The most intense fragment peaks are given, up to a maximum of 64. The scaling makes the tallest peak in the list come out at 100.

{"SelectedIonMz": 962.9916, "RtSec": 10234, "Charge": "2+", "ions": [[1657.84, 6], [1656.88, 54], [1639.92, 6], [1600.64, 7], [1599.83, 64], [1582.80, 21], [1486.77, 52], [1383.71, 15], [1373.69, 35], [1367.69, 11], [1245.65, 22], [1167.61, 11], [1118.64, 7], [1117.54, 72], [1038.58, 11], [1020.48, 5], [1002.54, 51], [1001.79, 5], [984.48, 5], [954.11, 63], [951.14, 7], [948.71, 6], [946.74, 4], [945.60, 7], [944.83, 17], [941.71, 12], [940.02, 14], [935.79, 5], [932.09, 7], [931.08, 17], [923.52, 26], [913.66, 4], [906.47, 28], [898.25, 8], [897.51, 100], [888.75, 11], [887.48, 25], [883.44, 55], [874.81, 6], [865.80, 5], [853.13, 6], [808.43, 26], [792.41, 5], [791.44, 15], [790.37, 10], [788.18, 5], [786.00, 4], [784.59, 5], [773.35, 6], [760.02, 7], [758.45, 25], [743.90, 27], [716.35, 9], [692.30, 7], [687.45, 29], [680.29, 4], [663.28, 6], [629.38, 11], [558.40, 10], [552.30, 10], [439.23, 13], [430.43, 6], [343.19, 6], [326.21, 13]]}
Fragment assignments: 326.21 y3 +GHL, 439.23 y4 +L, 552.30 y5 +L, 680.29 y6 +Q, 808.43 y7 +Q, 923.52 y8 +D, 1038.58 y9 +D, 1167.61 y10 +E, 1367.69 y12 +AE, 1582.80 y14 +SQ, 343.19 b1 +[+229.1629]-I, 430.43 b2 +S, 558.40 b3 +Q, 629.38 b4 +A, 758.45 b5 +E, 887.48 b6 +E, 1002.54 b7 +D, 1117.54 b8 +D, 1245.65 b9 +Q, 1373.69 b10 +Q, 1486.77 b11 +L, 1599.83 b12 +L, 1656.88 b13 +G, 897.51 b14²⁺ +H, 791.44 y7-NH3, 906.47 y8-NH3, 1020.48 y9-H2O, 984.48 b7-H2O, 1639.92 b13-NH3, 954.11 prec-H2O²⁺, 792.41 y7-NH3 isotope, 1118.64 b8 isotope, 1600.64 b12 isotope, 1657.84 b13 isotope
Top hit: [+229.1629]-ISQAEEDDQQLLGHL, confident, 99%
Formula: C79[13C]4H134N21[15N]O30; Monoisotopic mass: 1923.9741 Da; Intensity explained: 72%; Bond coverage: 14 of 14; Observed mass: 1923.969 Da; Order not fixed by the main ion series: none

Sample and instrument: Organism of origin: Rattus norvegicus. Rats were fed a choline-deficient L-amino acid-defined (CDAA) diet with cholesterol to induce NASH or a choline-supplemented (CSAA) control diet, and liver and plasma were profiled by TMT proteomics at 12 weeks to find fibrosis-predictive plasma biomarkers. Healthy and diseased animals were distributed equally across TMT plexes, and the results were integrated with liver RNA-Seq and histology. Experimental condition: strain: Han Wistar (RjHan:WI); time: 12 weeks on diet; diet: CDAA and CSAA animals mixed in one TMT plex. Protease: trypsin. The fragmentation method was CID, and the measurements were made on Orbitrap Fusion Lumos. Expect fragment mass errors of up to 0.5 m/z.